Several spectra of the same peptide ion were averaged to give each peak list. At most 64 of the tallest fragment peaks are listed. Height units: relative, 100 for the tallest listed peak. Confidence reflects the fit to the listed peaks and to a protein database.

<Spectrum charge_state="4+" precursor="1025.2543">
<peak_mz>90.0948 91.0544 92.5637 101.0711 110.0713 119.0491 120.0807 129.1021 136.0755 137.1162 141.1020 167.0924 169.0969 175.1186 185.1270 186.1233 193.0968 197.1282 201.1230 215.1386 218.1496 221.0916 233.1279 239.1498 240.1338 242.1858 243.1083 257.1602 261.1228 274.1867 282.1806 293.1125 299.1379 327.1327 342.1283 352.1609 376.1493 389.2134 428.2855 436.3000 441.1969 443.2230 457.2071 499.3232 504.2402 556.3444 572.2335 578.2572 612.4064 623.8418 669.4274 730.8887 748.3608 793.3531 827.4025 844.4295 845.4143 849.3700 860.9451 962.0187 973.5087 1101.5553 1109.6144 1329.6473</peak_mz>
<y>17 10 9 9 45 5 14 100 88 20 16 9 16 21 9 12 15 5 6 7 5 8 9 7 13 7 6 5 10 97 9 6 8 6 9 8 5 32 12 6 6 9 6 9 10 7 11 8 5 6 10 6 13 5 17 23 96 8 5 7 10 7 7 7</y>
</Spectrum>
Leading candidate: LKKEIPDEVHVDPYLC(+57.02)TYYYEINNQKPPFN(+0.98)DVR
How sure: 0.90
Could also be: n/a
Molecular formula: C187H277N45O57S
Calculated monoisotopic mass: 4096.9881 Da
Matched intensity: 58%
Bond coverage: 11 of 32
Protein: Periplasmic oligopeptide-binding protein OppA (oppA, P23843)
Location: 282-314
Taxon: Escherichia coli
Residues the ladder does not order: L1-K2, K3-E4, P6-I22, N23-Q25, P28-F29
Fragment ions:
imm Q 101.07
imm H 110.07
imm F 120.08
imm Y 136.08
y1 175.12
PY-CO internal 233.13
b2 242.19
NQ internal 243.11
y2-NH3 257.16
PY internal 261.12
y2 274.19
YE internal 293.11
YY-CO internal 299.14
YY internal 327.13
PDE internal 342.13
HVD internal 352.16
DPY internal 376.15
y3 389.21
PDEV internal 441.20
PPFN(+0.98) internal 457.21
b4 499.32
y4 504.24
PPFN(+0.98)D internal 572.23
PDEVH internal 578.26
b5 612.41
y6 748.36
y7-H2O 827.40
y7 845.41
y8 973.51
y11 1329.65

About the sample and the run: Species of origin: Escherichia coli. Tandem mass spectra were obtained by HCD.